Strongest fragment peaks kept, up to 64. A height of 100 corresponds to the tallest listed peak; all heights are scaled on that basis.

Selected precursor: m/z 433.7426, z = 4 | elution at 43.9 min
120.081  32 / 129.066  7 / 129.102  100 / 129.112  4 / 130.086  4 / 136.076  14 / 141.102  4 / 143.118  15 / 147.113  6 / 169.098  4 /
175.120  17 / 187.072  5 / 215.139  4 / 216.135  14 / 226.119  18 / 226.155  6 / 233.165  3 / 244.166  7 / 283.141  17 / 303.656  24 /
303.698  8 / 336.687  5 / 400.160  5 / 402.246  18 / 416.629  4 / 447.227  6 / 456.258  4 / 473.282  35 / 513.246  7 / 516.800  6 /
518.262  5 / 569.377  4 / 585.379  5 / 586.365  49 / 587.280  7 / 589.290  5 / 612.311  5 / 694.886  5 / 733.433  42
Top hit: GASKGEGLGNKFLANIR [confident, 99%]
Elemental formula: C75H126N24O23
Error: -0.8 ppm
Intensity explained: 46%
Backbone bonds with an ion: 9 of 16
Taxon: Streptococcus mutans
Observed mass: 1730.941 Da
Fragment ions: 175.120 (y1), 402.246 (y3), 473.282 (y4), 586.365 (y5), 733.433 (y6), 516.800 (y9++), 694.886 (y13++), 129.066 (b2), 587.280 (b7), 456.258 (y4-NH3), 187.072 (internal GE), 216.135 (internal SK), 120.081 (immonium F), 129.112 (immonium R)

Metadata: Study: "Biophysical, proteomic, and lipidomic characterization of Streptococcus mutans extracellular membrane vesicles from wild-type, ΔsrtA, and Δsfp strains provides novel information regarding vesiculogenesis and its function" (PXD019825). Sample from Streptococcus mutans serotype C. Sample details: material: cytoplasmic membrane; medium: Terleckyj defined medium; genotype: wild type. Protease: trypsin. Measurements were performed with Q Exactive HF as the instrument.